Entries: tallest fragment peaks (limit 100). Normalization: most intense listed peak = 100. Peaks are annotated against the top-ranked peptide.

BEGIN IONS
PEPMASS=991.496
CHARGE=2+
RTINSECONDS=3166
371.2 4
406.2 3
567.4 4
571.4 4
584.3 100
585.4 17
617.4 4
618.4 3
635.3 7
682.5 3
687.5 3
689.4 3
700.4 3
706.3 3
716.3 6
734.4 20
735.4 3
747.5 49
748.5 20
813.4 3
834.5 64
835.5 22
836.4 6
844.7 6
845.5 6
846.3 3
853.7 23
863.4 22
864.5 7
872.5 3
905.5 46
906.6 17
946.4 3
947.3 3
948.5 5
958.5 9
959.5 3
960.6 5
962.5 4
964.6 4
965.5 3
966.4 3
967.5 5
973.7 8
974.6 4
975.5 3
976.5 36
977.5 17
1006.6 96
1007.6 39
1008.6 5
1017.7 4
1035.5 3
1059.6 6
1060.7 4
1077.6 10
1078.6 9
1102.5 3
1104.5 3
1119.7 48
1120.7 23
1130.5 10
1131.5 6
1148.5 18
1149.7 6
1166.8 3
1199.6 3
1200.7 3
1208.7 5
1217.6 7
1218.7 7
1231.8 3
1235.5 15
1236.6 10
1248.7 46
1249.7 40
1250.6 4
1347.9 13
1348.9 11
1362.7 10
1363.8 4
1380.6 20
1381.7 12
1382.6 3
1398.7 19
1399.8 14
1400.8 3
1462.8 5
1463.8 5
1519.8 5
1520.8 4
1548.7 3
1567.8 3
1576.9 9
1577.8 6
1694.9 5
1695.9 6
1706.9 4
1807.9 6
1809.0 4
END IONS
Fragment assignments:
584.3 → y6
747.5 → y7 +Y
834.5 → y8 +S
905.5 → y9 +A
1006.6 → y10 +T
1119.7 → y11 +I
1248.7 → y12 +E
1347.9 → y13 +V
1462.8 → y14 +D
1519.8 → y15 +G
1576.9 → y16 +G
853.7 → y17^2 +E
406.2 → b3 +YLE
635.3 → b6 +GGD
734.4 → b7 +V
863.4 → b8 +E
976.5 → b9 +I
1077.6 → b10 +T
1148.5 → b11 +A
1235.5 → b12 +S
1398.7 → b13 +Y
1694.9 → b17
1807.9 → b18 +I
567.4 → y6-NH3
1231.8 → y12-NH3
716.3 → b7-H2O
845.5 → b8-H2O
958.5 → b9-H2O
1059.6 → b10-H2O
1130.5 → b11-H2O
1217.6 → b12-H2O
1380.6 → b13-H2O
1548.7 → b15-H2O
948.5 → a9
585.4 → y6 M+1
735.4 → b7 M+1
748.5 → y7 M+1
835.5 → y8 M+1
864.5 → b8 M+1
906.6 → y9 M+1
959.5 → b9-H2O M+1
977.5 → b9 M+1
1007.6 → y10 M+1
1060.7 → b10-H2O M+1
1120.7 → y11 M+1
1131.5 → b11-H2O M+1
1149.7 → b11 M+1
1218.7 → b12-H2O M+1
1236.6 → b12 M+1
1249.7 → y12 M+1
1348.9 → y13 M+1
1381.7 → b13-H2O M+1
1399.8 → b13 M+1
1463.8 → y14 M+1
1520.8 → y15 M+1
1577.8 → y16 M+1
1695.9 → b17 M+1
1809.0 → b18 M+1
Top candidate: YLEGGDVEITASYPAGAIR, probability 0.99
Modifications: none
Calculated mass: 1980.9793 Da
Explained intensity: 86%
Backbone bonds with an ion: 14 of 18
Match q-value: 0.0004
Precursor neutral mass: 1980.977 Da

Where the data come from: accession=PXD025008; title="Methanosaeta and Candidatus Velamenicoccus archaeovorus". The sample: run type: fraction series; organism: Methanosaeta and Candidatus Velamenicoccus archaeovorus (enrichment culture); material: cells; medium: methanogenic medium with limonene as carbon source; fraction: gel slice 10. Cleaved with trypsin. Recorded with CID fragmentation (instrument: LTQ Orbitrap Velos). Fragments were measured at unit resolution, so match them within 0.5 m/z.